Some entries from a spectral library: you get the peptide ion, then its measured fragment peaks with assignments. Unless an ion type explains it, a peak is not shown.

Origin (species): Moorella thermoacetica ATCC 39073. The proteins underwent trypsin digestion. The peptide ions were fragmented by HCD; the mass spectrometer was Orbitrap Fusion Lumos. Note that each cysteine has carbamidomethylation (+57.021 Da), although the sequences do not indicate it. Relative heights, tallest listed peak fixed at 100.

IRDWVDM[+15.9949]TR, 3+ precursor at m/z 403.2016
158.093[14] y1-17
159.092[11] imm. W
175.119[100] y1
276.166[13] y2
385.222[26] b3
423.203[8] y3
474.230[36] y4-64
538.229[26] y4
543.306[13] a4
571.300[30] b4
Confidence: firm